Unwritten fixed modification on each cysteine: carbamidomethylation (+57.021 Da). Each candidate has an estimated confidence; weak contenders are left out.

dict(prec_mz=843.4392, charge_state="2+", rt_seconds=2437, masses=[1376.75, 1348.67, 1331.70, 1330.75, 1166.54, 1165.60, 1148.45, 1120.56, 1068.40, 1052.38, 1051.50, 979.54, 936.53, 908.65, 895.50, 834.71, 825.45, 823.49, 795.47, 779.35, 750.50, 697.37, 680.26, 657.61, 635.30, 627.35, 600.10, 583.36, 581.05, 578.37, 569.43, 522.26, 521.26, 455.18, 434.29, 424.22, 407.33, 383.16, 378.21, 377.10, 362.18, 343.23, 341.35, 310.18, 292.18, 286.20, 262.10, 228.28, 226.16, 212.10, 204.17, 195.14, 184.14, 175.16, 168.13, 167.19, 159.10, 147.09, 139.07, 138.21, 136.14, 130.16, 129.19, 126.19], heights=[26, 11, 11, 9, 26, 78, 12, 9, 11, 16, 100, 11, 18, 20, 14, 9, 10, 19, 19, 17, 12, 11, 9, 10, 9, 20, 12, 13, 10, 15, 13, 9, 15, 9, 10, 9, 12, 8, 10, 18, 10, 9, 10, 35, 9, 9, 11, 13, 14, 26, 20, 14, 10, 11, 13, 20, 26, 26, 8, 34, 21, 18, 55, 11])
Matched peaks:
* 129.19 = a2
* 136.14 = immonium Y
* 147.09 = y1
* 159.10 = immonium W
* 292.18 = y2-H2O
* 310.18 = y2
* 343.23 = b3
* 424.22 = y3
* 521.26 = y4
* 627.35 = b5
* 635.30 = y5
* 795.47 = a7
* 823.49 = b7
* 834.71 = p-H2O^2
* 936.53 = b8
* 1051.50 = b9
* 1052.38 = b9+i
* 1165.60 = b10
* 1166.54 = b10+i
* 1348.67 = a12
* 1376.75 = b12
Top candidate: GVWQRPVIDNPNYK, 99%
Calculated mass: 1684.8685 Da
Error: -2.8 ppm
Share of listed intensity explained: 50%
Bonds covered: 9 of 13
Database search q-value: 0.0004
Protein: Calnexin (CANX, P27824)
Position in protein: 367-380
Organism: Homo sapiens
Neutral mass: 1684.864 Da
Residues whose order the peaks leave open: G1-W3, Q4-R5, P6-V7

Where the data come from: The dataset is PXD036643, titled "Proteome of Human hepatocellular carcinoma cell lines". The analysed material came from Homo sapiens. The sample: run type: fraction series; strain: HCCLM3; material: cultured cells; health: hepatocellular carcinoma; medium: DMEM with 10% fetal bovine serum; extract: whole-cell lysate tryptic peptides, high-pH reversed-phase fractionated; fraction: 5. The digesting enzyme was trypsin. Recorded with HCD fragmentation (instrument: Q Exactive HF). MS2 resolution: low (0.5 m/z tolerance).